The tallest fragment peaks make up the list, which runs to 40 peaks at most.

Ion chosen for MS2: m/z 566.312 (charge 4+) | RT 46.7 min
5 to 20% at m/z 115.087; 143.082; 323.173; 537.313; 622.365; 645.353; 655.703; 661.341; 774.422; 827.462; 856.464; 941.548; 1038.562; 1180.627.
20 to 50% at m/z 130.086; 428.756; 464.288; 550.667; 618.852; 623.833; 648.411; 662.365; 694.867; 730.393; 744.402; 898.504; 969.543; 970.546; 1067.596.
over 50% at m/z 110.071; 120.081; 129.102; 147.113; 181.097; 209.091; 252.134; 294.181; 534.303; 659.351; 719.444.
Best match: EPAAEDLRLSLPGGHAALGLFK [high, 90%]
Mods: none
Chemical formula: C102H164N28O30
Theoretical neutral mass: 2261.2168 Da
Matched intensity: 61%
Observed mass: 2261.219 Da
Peak annotations:
imm F: 120.081
y(11)++: 534.303
y(1)-H2O: 129.102
imm H: 110.071
y(1): 147.113
b(2)-H2O: 209.091
y(7): 719.444
y(2): 294.181
y(1)-NH3: 130.086
b(14)-H2O++: 694.867
y(6): 648.411
y(8)++: 428.756
y(10): 970.546
y(16)+++: 550.667
y(11): 1067.596
y(4): 464.288
internal-AA-CO: 115.087
y(19)+++: 655.703
internal-AA: 143.082

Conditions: Fragmented using HCD. These are synthetic peptides, not a digest.